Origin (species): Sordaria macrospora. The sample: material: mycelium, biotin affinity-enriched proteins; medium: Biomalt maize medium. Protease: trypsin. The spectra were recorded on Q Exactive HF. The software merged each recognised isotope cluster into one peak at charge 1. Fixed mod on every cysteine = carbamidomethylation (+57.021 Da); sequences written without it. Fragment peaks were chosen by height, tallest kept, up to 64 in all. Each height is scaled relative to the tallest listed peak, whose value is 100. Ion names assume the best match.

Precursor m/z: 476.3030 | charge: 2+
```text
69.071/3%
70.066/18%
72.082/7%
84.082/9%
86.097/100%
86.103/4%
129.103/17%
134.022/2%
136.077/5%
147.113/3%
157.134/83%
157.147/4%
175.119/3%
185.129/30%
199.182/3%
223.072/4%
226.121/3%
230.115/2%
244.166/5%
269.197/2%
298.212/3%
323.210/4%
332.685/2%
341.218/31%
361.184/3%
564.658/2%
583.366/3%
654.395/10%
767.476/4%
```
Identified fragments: {"147.113": "y1 +K", "244.166": "y2 +P", "341.218": "y3 +P", "654.395": "y6 +ANK", "767.476": "y7 +I", "185.129": "b2 +AI", "298.212": "b3 +I", "129.103": "y1-H2O", "323.210": "y3-H2O", "157.134": "a2", "70.066": "Imm-P", "84.082": "Imm-K-NH3", "86.097": "Imm-L/I"}
Leading candidate: AIIANKPPK (very high)
Modified residues: none
Share of listed intensity explained: 86%
Backbone bonds with an ion: 5 of 8
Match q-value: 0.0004
Protein match: tRNA ligase (SMACR_07337, A0A8S8ZJL0)
Precursor neutral mass: 950.591 Da